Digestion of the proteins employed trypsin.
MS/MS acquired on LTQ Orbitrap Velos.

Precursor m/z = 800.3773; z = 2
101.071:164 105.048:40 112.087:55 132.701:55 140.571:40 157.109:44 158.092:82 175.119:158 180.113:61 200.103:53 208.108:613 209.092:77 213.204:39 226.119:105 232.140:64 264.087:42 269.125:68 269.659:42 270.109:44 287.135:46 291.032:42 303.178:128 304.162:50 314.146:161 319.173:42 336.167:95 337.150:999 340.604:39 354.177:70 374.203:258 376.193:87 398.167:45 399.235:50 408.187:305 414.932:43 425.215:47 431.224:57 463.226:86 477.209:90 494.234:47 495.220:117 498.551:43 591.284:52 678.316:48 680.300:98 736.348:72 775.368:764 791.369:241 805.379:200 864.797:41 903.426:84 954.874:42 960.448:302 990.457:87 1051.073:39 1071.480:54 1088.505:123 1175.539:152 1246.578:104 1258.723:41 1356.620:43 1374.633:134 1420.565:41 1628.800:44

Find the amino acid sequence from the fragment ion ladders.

For precursor m/z 800.3773 and charge 2+: neutral mass 1598.740 Da.

y series read C-terminus first; origin at water plus a proton (19.018):
y1 175.119: +156.101 = R
y2 232.140: +57.021 = G
y3 319.173: +87.033 = S
y4 376.193: +57.020 = G
y5 463.226: +87.033 = S
y6 591.284: +128.058 = Q
y7 678.316: +87.032 = S
y8 775.368: +97.052 = P
y9 903.426: +128.058 = Q
y10 960.448: +57.022 = G
y11 1088.505: +128.057 = Q
y12 1175.539: +87.034 = S
y13 1246.578: +71.039 = A
y14 1374.633: +128.055 = Q
From the final y ion to the full peptide (MH+): 225.11 = a mass that would fit P + Q

b series, read from the N-terminus, beginning at a proton (1.007):
b2 226.119: +225.112 = a mass that would fit P + Q
b3 354.177: +128.058 = Q
b4 425.215: +71.038 = A

These singly charged ions give only part of the sequence: <gap 225.112>QASQGQPSQSGSGR.

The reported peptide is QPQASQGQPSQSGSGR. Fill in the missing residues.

The gap of 225.112 is QP, calculated 225.111.
Its calculated mass is 1598.740 Da, and the precursor gives 1598.740.

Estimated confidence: 0.99
Annotated peaks: a1 101.071, imm. R-NH3 112.087, y1-H2O 157.109, y1-NH3 158.092, y1 175.119, internal-QA 200.103, b2-H2O 208.108, b2-NH3 209.092, b2 226.119, y2 232.140, internal-QAS-H2O 269.125, internal-QAS 287.135, internal-QGQ 314.146, y3 319.173, b3-H2O 336.167, b3-NH3 337.150, b3 354.177, y4 376.193, b4-NH3 408.187, b4 425.215, y5 463.226, b5-H2O 494.234, b5-NH3 495.220, y6 591.284, y7 678.316, b7-NH3 680.300, y15++ 736.348, y8 775.368, parent-H2O++ 791.369, y9 903.426, y10 960.448, y11-NH3 1071.480, y11 1088.505, y12 1175.539, y13 1246.578, y14-H2O 1356.620, y14 1374.633